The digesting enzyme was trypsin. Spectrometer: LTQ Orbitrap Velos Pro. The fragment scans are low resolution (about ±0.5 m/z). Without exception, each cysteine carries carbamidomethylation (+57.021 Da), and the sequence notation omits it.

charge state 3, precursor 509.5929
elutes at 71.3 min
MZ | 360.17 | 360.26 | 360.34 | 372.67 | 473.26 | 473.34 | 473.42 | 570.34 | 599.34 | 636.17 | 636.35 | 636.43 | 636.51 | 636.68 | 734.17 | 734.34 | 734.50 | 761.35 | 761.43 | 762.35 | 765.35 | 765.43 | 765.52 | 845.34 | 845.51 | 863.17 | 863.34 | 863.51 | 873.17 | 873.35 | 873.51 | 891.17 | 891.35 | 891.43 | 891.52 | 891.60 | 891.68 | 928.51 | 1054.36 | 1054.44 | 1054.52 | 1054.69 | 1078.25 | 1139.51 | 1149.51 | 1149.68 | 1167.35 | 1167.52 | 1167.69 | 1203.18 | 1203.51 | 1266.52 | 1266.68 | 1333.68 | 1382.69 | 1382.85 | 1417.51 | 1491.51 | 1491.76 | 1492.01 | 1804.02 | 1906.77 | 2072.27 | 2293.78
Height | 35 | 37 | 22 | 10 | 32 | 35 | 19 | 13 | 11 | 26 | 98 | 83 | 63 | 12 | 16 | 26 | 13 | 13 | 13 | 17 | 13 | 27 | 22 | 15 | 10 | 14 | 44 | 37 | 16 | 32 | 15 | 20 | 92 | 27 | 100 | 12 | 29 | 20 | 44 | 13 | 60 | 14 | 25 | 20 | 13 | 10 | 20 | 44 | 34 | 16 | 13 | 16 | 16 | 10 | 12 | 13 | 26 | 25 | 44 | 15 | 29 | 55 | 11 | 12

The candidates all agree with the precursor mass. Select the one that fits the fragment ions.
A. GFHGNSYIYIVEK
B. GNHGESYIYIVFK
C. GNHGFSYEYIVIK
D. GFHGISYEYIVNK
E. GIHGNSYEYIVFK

The peptide is GFHGISYEYIVNK (D).

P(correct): 99%
Matched peaks:
b8 891.52
y5 636.35
b9 1054.52
b10 1167.52
y3 360.26
y4 473.34
y6 765.43
y7 928.51
b7 762.35
b11 1266.68
b8-H2O 873.51
b10-H2O 1149.51
b6 599.34
b7-H2O²⁺ 372.67